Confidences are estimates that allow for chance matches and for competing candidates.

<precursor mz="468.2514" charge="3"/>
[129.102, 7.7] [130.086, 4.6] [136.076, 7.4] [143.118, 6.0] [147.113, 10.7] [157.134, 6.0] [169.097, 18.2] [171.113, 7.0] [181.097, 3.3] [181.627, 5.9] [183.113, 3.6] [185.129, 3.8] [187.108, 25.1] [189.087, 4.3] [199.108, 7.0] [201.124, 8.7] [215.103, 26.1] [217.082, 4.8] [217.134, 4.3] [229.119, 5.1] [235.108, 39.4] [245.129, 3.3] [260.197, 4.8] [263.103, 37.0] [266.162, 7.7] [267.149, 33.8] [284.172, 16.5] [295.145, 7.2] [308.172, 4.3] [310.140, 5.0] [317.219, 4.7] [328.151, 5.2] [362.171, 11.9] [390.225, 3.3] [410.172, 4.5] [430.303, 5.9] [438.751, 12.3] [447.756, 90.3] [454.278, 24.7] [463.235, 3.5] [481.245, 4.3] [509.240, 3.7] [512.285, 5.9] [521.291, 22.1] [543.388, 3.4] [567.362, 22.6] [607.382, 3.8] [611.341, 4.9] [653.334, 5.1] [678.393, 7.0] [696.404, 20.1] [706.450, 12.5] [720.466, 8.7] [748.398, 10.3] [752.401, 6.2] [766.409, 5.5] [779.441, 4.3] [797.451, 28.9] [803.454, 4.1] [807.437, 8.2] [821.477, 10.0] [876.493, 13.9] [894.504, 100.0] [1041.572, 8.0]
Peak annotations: y1 +K at 147.113, y2 +H at 284.172, y4 +GL at 454.278, y5 +I at 567.362, y6 +E at 696.404, y7 +T at 797.451, y8 +P at 894.504, y8^2+ at 447.756, y9 +F at 1041.572, y9^2+ at 521.291, b2 +VD at 215.103, b3 +F at 362.171, b4 +F at 509.240, y1-H2O at 129.102, y1-NH3 at 130.086, y2-H2O at 266.162, y6-H2O at 678.393, y7-H2O at 779.441, y7-H2O^2+ at 390.225, y8-H2O at 876.493, y8-H2O^2+ at 438.751, y9-H2O^2+ at 512.285, a2 at 187.108, a4 at 481.245, int. IG-CO at 143.118, int. IG at 171.113, int. PT-H2O at 181.097, int. PT at 199.108, int. FP-CO at 217.134, int. DF-CO at 235.108, int. FP at 245.129, int. DF at 263.103, int. FF-CO at 267.149, int. FF at 295.145, int. GLH at 308.172, int. PTE-H2O at 310.140, int. PTE at 328.151, int. DFF at 410.172, int. PTEIGL at 611.341
Putative IDs:
1) VDFFPTEIGLHK [99%]
Mods: none; Chemical formula: C67H99N15O18; Theoretical neutral mass: 1401.7293 Da; Precursor mass error: +2.2 ppm; Intensity explained: 80%; Backbone bonds with an ion: 9 of 11; Source protein: Protein-glutamine gamma-glutamyltransferase 2 (Tgm2, G3GXZ0); Location: 651-662; Measured neutral mass: 1401.732 Da

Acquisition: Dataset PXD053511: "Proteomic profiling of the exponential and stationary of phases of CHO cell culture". Biological source: Cricetulus griseus. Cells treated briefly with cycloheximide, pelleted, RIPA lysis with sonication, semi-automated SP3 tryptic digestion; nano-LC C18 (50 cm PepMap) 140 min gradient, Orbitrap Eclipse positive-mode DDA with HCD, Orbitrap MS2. Sample details: strain: CHO-K1GS (non-antibody producing); material: cell pellet; medium: CD FortiCHO with 4 mM L-glutamine; treatment: cycloheximide before harvest; dose: 100 µg/ml for 5 min; time: 96 h (exponential phase). Proteolytic enzyme: trypsin. Note that the data were acquired on Orbitrap Eclipse with HCD fragmentation.